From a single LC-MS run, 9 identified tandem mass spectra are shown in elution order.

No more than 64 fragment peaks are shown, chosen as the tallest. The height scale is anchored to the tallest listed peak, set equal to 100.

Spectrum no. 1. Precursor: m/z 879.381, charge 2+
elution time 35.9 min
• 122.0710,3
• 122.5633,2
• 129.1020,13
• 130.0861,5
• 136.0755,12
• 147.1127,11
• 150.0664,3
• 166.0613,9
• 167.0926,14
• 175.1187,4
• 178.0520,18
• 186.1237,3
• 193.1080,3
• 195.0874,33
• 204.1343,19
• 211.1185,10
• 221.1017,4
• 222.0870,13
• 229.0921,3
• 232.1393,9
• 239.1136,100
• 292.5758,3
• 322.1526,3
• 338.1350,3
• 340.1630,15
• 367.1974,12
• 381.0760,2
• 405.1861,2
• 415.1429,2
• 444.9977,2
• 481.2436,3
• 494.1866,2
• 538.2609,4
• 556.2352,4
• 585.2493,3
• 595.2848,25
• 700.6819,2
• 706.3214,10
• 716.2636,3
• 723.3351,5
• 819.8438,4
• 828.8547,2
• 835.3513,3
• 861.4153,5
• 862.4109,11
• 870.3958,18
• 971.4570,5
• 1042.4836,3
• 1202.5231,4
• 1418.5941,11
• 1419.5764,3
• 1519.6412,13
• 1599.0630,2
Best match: THTTDC(cam)ATFQGGNYGK
How sure: 99%
Intensity explained: 67%
Cleavages seen: 14 of 15
Precursor neutral mass: 1756.747 Da
Peak assignments:
  129.1020 y1-H2O
  130.0861 y1-NH3
  136.0755 imm Y
  147.1127 y1
  186.1237 y2-H2O
  204.1343 y2
  211.1185 a2
  221.1017 b2-H2O
  229.0921 internal-GGN
  239.1136 b2
  322.1526 b3-H2O
  340.1630 b3
  367.1974 y3
  481.2436 y4
  538.2609 y5
  556.2352 b5
  595.2848 y6
  706.3214 y7-NH3
  716.2636 b6
  723.3351 y7
  819.8438 y15-H2O^2
  828.8547 y15^2
  870.3958 y8
  971.4570 y9
  1042.4836 y10
  1202.5231 y11
  1418.5941 y13
  1519.6412 y14

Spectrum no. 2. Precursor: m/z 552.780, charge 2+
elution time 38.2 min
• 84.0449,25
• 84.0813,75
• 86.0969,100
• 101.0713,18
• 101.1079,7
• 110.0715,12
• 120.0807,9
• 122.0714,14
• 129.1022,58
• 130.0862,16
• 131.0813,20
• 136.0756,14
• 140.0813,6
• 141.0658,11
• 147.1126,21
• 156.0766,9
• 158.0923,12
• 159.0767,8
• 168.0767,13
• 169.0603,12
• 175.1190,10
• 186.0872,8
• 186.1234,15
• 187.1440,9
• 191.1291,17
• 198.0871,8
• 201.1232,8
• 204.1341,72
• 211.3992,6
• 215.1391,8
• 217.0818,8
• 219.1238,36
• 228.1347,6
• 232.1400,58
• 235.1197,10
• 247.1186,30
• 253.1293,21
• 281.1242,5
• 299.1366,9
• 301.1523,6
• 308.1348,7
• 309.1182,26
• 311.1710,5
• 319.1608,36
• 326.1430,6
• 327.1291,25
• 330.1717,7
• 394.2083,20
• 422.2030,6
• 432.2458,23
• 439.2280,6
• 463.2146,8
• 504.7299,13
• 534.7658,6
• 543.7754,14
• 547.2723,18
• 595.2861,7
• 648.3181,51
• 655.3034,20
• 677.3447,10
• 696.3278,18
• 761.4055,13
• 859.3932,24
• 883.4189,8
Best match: QGGTITDLDGK
How sure: 99%
Intensity explained: 62%
Cleavages seen: 8 of 10
Precursor neutral mass: 1103.545 Da
Peak assignments:
  84.0449 imm Q-NH3
  84.0813 imm K-NH3
  86.0969 imm L/I
  101.0713 a1
  101.1079 imm K
  129.1022 y1-H2O
  130.0862 y1-NH3
  131.0813 internal-GT-CO
  141.0658 internal-GT-H2O
  147.1126 y1
  158.0923 a2
  159.0767 internal-GT
  168.0767 b2-H2O
  169.0603 b2-NH3
  186.0872 b2
  186.1234 y2-H2O
  187.1440 internal-TI-CO
  204.1341 y2
  215.1391 internal-TI
  217.0818 internal-TD
  301.1523 y3-H2O
  319.1608 y3
  326.1430 b4-H2O
  327.1291 b4-NH3
  432.2458 y4
  439.2280 b5-H2O
  543.7754 parent-H2O^2
  547.2723 y5
  648.3181 y6
  655.3034 b7-H2O
  761.4055 y7
  883.4189 b9-H2O

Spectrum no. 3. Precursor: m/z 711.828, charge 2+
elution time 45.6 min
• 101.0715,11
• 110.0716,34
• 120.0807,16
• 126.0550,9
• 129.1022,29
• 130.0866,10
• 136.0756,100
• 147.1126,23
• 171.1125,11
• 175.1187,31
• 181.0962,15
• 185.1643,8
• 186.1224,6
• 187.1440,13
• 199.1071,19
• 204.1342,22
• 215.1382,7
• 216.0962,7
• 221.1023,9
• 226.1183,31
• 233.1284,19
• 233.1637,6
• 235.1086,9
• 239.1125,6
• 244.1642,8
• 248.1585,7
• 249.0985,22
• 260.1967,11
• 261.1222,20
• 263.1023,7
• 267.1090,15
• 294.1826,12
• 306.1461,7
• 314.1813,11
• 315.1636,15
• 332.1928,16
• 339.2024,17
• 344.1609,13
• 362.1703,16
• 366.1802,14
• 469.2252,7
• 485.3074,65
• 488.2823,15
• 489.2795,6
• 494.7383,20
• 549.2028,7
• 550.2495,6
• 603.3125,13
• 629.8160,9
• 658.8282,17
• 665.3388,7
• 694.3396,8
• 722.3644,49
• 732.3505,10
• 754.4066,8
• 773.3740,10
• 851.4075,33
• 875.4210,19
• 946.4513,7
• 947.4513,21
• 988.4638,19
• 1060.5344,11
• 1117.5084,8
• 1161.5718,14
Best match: AAYEHEGPVYMR
How sure: 99%
Intensity explained: 30%
Cleavages seen: 8 of 11
Precursor neutral mass: 1421.641 Da
Peak assignments:
  110.0716 imm H
  136.0756 imm Y
  175.1187 y1
  306.1461 b3
  469.2252 y3
  494.7383 y8^2
  550.2495 b10-H2O^2
  665.3388 y5
  722.3644 y6
  851.4075 y7
  988.4638 y8
  1117.5084 b10

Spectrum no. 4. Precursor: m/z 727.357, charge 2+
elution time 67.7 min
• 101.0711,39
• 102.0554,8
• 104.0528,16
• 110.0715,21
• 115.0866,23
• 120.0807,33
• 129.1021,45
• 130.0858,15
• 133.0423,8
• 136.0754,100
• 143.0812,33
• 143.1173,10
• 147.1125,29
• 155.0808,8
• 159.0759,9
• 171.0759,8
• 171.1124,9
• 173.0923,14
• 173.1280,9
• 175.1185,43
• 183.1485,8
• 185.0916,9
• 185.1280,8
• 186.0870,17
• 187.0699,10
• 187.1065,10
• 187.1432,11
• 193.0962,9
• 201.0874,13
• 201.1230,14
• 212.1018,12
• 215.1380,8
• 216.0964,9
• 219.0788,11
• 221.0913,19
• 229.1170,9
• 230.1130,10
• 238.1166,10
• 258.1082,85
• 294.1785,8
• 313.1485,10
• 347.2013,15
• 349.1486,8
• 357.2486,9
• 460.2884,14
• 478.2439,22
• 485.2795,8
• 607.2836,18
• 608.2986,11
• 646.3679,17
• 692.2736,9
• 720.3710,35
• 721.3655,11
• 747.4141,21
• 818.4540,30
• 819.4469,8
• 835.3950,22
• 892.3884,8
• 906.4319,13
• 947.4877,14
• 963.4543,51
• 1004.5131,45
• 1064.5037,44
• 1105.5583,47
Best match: YGQTGEATWLTAR
How sure: 99%
Intensity explained: 42%
Cleavages seen: 10 of 12
Precursor neutral mass: 1452.699 Da
Peak assignments:
  101.0711 imm Q
  102.0554 imm E
  136.0754 imm Y
  175.1185 y1
  193.0962 a2
  221.0913 b2
  258.1082 internal-GEA
  347.2013 y3
  349.1486 b3
  460.2884 y4
  608.2986 y11-H2O^2
  646.3679 y5
  747.4141 y6
  818.4540 y7
  947.4877 y8
  1004.5131 y9
  1105.5583 y10

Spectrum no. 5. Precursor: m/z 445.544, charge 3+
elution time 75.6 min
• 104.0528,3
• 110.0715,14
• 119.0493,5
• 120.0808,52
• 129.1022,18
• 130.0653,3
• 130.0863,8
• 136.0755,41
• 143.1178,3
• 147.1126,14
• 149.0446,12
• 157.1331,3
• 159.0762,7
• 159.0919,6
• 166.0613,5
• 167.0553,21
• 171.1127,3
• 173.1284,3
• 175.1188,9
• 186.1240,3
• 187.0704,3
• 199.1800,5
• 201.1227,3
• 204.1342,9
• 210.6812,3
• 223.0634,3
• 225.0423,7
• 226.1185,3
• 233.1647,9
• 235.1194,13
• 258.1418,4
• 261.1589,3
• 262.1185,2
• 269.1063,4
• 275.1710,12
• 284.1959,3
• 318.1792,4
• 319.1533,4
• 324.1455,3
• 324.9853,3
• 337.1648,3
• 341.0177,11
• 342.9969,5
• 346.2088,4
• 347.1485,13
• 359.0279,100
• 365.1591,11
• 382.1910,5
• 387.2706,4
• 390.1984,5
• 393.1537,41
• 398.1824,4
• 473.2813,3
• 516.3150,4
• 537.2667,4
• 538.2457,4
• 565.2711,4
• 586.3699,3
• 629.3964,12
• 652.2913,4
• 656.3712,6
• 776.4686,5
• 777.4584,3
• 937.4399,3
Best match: YPHWVDFDAGK
How sure: 99%
Intensity explained: 34%
Cleavages seen: 7 of 10
Precursor neutral mass: 1333.610 Da
Peak assignments:
  110.0715 imm H
  120.0808 imm F
  129.1022 y1-H2O
  130.0863 y1-NH3
  136.0755 imm Y
  147.1126 y1
  159.0919 imm W
  186.1240 y2-H2O
  204.1342 y2
  258.1418 y3-NH3
  275.1710 y3
  390.1984 y4
  398.1824 b3
  537.2667 y5
  652.2913 y6
  937.4399 y8

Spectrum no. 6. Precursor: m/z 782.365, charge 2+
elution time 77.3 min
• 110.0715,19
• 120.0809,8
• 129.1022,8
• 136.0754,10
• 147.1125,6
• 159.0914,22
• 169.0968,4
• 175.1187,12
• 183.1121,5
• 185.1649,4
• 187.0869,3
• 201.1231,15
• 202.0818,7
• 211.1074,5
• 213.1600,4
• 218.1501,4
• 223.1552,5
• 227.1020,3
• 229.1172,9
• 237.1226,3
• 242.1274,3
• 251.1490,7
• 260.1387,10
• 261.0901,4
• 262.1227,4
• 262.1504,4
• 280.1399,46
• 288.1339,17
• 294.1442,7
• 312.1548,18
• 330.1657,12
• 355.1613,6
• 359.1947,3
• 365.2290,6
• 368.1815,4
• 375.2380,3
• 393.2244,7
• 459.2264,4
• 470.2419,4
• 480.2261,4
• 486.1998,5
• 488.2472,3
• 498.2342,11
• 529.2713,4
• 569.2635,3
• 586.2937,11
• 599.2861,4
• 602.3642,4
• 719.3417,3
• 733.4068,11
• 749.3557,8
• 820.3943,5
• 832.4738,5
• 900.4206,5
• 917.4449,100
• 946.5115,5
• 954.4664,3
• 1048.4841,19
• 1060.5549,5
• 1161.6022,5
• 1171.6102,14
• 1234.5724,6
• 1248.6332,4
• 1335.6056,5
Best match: EVTWMPAYGPEQR
How sure: 99%
Intensity explained: 56%
Cleavages seen: 9 of 12
Precursor neutral mass: 1562.715 Da
Peak assignments:
  136.0754 imm Y
  159.0914 imm W
  169.0968 internal-PA
  175.1187 y1
  201.1231 a2
  211.1074 b2-H2O
  227.1020 internal-PE
  229.1172 b2
  260.1387 internal-TW-CO
  288.1339 internal-TW
  312.1548 b3-H2O
  330.1657 b3
  355.1613 internal-PEQ
  459.2264 y8^2
  498.2342 b4-H2O
  529.2713 y4
  569.2635 y5-NH3
  586.2937 y5
  749.3557 y6
  820.3943 y7
  900.4206 y8-NH3
  917.4449 y8
  1048.4841 y9
  1234.5724 y10
  1335.6056 y11

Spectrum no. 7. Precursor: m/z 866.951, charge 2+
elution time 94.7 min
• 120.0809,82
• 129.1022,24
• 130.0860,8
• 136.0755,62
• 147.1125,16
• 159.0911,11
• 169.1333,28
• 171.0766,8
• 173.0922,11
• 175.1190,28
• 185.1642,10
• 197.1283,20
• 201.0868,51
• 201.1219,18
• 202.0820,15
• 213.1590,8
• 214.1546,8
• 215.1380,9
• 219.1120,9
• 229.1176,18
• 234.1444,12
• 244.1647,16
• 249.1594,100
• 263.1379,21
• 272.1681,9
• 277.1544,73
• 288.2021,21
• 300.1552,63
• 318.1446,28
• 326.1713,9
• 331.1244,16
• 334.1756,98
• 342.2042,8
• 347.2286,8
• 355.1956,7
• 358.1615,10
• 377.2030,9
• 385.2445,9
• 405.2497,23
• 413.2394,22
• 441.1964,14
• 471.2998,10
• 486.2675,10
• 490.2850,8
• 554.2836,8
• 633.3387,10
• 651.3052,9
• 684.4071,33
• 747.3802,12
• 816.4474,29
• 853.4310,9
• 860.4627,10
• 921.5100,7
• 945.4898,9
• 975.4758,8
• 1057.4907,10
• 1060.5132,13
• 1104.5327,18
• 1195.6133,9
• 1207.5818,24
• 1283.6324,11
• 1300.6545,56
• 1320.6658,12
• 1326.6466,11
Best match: AEVIIFDEPSAALTEK
How sure: 99%
Intensity explained: 29%
Cleavages seen: 10 of 15
Precursor neutral mass: 1731.887 Da
Peak assignments:
  120.0809 imm F
  129.1022 y1-H2O
  130.0860 y1-NH3
  147.1125 y1
  173.0922 a2
  201.0868 b2
  300.1552 b3
  342.2042 internal-EVI
  377.2030 y3
  385.2445 a4
  413.2394 b4
  490.2850 y4
  816.4474 y8
  945.4898 y9
  1060.5132 y10
  1207.5818 y11
  1320.6658 y12

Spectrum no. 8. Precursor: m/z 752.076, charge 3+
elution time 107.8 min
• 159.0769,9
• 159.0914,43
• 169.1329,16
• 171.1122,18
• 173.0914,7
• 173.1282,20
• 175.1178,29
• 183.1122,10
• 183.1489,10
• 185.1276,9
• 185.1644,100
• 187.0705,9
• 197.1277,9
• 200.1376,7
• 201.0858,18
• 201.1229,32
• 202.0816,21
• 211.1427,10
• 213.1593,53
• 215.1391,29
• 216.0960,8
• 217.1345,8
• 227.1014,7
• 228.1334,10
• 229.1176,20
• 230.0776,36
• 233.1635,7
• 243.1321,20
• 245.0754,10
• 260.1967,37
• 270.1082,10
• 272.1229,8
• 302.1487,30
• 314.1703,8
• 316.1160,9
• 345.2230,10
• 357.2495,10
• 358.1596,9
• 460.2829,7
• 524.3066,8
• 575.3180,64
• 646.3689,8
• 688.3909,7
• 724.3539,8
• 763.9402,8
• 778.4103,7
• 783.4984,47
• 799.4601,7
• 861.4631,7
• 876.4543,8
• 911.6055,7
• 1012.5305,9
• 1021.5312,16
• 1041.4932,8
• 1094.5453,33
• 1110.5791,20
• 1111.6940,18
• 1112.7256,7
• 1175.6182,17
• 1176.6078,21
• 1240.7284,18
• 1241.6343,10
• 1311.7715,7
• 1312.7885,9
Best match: VLEDAEANTAESLKPILAEIK
How sure: 99%
Intensity explained: 34%
Cleavages seen: 10 of 20
Precursor neutral mass: 2253.206 Da
Peak assignments:
  185.1644 a2
  213.1593 b2
  260.1967 y2
  272.1229 internal-AEA
  314.1703 internal-LAE
  316.1160 internal-EDA
  358.1596 internal-LED
  460.2829 y4
  524.3066 internal-PILAE
  763.9402 y14^2
  783.4984 y7
  799.4601 y15^2
  911.6055 y8
  1012.5305 y19-H2O^2
  1021.5312 y19^2
  1111.6940 y10
  1240.7284 y11
  1311.7715 y12

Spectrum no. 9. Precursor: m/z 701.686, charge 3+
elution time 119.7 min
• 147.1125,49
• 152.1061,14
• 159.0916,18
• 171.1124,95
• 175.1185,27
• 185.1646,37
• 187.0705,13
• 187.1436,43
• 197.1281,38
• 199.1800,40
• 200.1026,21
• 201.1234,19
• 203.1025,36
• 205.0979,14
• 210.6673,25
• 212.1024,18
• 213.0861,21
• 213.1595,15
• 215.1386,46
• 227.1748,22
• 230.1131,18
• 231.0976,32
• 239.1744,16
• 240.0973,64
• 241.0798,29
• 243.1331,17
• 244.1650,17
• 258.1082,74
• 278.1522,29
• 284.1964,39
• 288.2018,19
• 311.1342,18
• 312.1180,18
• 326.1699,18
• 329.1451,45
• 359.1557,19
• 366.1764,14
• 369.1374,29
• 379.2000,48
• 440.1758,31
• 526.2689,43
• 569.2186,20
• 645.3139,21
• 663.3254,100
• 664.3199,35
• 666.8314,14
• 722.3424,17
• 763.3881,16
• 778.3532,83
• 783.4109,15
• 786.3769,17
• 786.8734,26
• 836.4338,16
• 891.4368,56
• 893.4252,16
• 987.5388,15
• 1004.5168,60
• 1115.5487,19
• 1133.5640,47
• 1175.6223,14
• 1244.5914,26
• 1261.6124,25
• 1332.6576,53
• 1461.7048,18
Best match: GILTEQEAQELIDHFTMK
How sure: 99%
Intensity explained: 74%
Cleavages seen: 14 of 17
Precursor neutral mass: 2102.036 Da
Peak assignments:
  147.1125 y1
  171.1124 b2
  187.1436 internal-LT-CO
  197.1281 internal-LT-H2O
  199.1800 internal-IL-CO
  200.1026 internal-AQ
  203.1025 internal-TE-CO
  213.0861 internal-TE-H2O
  215.1386 internal-LT
  227.1748 internal-IL
  230.1131 internal-EQ-CO
  231.0976 internal-TE
  240.0973 internal-EQ-H2O
  243.1331 internal-EL
  258.1082 internal-EQ
  278.1522 y2
  284.1964 b3
  311.1342 internal-QEA-H2O
  329.1451 internal-QEA
  359.1557 internal-TEQ
  366.1764 internal-IDH
  379.2000 y3
  526.2689 y4
  645.3139 y5-H2O
  663.3254 y5
  666.8314 y11^2
  722.3424 y12-H2O^2
  778.3532 y6
  786.3769 y13-H2O^2
  786.8734 y13-NH3^2
  891.4368 y7
  1004.5168 y8
  1115.5487 y9-H2O
  1133.5640 y9
  1244.5914 y10-NH3
  1261.6124 y10
  1332.6576 y11
  1461.7048 y12

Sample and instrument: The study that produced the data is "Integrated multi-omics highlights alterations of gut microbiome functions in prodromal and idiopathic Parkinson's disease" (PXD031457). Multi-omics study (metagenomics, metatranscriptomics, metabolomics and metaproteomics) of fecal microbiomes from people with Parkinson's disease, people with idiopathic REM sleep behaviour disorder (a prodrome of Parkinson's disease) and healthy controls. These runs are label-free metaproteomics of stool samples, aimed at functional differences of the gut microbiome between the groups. Sample conditions: organism: human gut metagenome; material: feces. Proteins were cut into peptides with trypsin. Note that the instrument was Q Exactive HF.